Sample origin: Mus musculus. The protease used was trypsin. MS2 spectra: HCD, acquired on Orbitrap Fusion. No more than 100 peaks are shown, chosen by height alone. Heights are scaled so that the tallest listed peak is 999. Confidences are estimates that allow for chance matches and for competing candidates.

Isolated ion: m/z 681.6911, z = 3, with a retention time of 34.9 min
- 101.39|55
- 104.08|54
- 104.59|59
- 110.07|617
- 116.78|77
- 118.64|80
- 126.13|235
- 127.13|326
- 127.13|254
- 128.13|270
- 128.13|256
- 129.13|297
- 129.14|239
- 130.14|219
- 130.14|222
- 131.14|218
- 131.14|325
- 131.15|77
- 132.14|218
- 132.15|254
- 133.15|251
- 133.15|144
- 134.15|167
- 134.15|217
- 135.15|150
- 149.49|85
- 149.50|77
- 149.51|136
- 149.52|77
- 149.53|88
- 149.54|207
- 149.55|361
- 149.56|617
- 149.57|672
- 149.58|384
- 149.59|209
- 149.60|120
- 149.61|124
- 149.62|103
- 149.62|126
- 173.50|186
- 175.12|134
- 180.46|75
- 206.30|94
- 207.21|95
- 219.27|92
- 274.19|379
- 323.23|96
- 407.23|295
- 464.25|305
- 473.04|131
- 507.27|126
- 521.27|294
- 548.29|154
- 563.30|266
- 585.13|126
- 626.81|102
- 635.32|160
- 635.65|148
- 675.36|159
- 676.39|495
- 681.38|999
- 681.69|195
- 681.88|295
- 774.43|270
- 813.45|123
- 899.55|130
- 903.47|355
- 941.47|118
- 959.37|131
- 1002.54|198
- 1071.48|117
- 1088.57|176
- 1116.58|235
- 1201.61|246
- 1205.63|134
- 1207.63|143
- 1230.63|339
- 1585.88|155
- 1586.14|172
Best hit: [TMTpro]-EEIHNNVEVVHTYR, probability 99%
Mods: a TMTpro tag on the N-terminus; Formula: C83[13C]7H140N24[15N]2O28; Share of listed intensity explained: 51%; Bond coverage: 9 of 13; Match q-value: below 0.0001; Protein match: Protein NDRG1 (Ndrg1, Q62433); Species: Mus musculus; Observed mass: 2042.051 Da
What each peak is:
m/z 110.07: imm(H)
m/z 126.13: tag reporter
m/z 127.13: tag reporter
m/z 127.13: tag reporter
m/z 128.13: tag reporter
m/z 128.13: tag reporter
m/z 129.13: tag reporter
m/z 129.14: tag reporter
m/z 130.14: tag reporter
m/z 130.14: tag reporter
m/z 131.14: tag reporter
m/z 131.14: tag reporter
m/z 131.15: tag reporter
m/z 132.14: tag reporter
m/z 132.15: tag reporter
m/z 133.15: tag reporter
m/z 133.15: tag reporter
m/z 134.15: tag reporter
m/z 134.15: tag reporter
m/z 135.15: tag reporter
m/z 175.12: y1
m/z 407.23: b4^2
m/z 464.25: b5^2
m/z 521.27: b6^2
m/z 563.30: b2
m/z 626.81: b8-17^2
m/z 635.32: b8^2
m/z 675.36: y5
m/z 676.39: b3
m/z 681.69: p^3
m/z 774.43: y6
m/z 903.47: y7
m/z 1002.54: y8
m/z 1116.58: y9
m/z 1230.63: y10